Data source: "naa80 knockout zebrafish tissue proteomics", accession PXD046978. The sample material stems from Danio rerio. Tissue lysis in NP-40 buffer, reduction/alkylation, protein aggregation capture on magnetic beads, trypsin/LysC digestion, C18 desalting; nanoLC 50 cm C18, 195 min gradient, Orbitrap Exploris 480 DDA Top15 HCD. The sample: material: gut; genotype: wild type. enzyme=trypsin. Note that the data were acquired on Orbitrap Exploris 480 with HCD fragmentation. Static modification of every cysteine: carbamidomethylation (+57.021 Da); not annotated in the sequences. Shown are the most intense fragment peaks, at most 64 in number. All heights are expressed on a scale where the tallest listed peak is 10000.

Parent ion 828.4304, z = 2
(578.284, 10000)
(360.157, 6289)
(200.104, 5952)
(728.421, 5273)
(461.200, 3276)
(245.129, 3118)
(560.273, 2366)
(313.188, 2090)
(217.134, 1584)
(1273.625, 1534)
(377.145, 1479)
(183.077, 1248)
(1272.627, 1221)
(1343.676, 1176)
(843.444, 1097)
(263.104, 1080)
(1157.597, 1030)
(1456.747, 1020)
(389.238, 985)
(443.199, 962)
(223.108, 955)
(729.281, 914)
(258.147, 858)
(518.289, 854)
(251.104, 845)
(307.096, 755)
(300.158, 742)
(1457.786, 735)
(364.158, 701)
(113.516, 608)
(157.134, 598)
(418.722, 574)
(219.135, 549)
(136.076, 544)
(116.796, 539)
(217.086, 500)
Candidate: AQLADSNLDPLEIEK
P(correct): 99%
PTMs: none; Formula: C71H118N18O27; Theoretical neutral mass: 1654.8414 Da; Error: +2.9 ppm; Backbone bonds with an ion: 8 of 14; Source protein: Valine--tRNA ligase (vars1, F1Q740); Position in protein: 890-904; Organism: Danio rerio; Observed mass: 1654.846 Da; Order taken from the database: A1-Q2, S6-L8, P10-L11, I13-K15
Fragment assignments: b2-NH3 183.077, b2 200.104, y2-H2O 258.147, internal LAD 300.158, b3 313.188, y3 389.238, y4 518.289, y6 728.421, y7 843.444, y10 1157.597, y11 1272.627, y11 iso1 1273.625, y12 1343.676, y13 1456.747